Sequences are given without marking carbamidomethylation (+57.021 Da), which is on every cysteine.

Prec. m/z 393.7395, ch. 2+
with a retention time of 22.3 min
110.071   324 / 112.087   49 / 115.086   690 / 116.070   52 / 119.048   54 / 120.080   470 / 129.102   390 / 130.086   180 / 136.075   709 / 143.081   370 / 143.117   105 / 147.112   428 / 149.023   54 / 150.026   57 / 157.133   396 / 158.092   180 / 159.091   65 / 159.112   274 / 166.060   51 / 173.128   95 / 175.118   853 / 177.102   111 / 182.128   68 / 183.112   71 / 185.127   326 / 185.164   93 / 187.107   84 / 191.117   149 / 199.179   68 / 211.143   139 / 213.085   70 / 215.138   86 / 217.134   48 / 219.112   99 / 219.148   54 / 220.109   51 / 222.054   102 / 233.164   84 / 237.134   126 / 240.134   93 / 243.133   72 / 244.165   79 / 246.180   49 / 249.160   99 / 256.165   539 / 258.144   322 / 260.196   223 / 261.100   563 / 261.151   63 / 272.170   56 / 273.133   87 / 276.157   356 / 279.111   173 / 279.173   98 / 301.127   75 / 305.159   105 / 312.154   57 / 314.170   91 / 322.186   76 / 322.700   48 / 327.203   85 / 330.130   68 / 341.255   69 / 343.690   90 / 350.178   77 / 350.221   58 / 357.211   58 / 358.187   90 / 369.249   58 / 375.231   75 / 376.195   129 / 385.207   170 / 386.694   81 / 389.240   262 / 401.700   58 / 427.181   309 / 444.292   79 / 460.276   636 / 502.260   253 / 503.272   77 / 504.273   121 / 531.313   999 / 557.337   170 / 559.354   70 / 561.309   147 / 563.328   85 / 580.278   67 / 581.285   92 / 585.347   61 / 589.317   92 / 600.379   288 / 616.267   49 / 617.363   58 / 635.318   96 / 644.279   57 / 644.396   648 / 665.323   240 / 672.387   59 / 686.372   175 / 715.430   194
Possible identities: {"AALAALEK": "high, 99%"}
Modifications: none
Elemental formula: C35H63N9O11
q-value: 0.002
Neutral mass: 785.464 Da
Cleavage: one end was not made by the enzyme
Order not fixed by the main ion series: none
Assignments: {"115.09": "a2", "129.10": "y1-H2O", "130.09": "y1-NH3", "143.08": "b2", "147.11": "y1", "256.17": "b3", "258.14": "y2-H2O", "276.16": "y2", "314.17": "internal-ALE", "322.70": "y6++", "327.20": "b4", "369.25": "internal-LAAL", "385.21": "internal-AALE", "389.24": "y3", "460.28": "y4", "531.31": "y5", "644.40": "y6", "715.43": "y7"}

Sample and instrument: The biological source of the sample is Homo sapiens. Recorded for this sample: strain: IM-9; material: cells; genotype: overexpression of HA-PTTG1; treatment: anti-HA immunoprecipitation (bait HA-PTTG1); extract: anti-HA agarose immunoprecipitate, SDS-PAGE gel bands. For digestion, trypsin was used. The peptide ions were fragmented by HCD; the mass spectrometer was LTQ Orbitrap.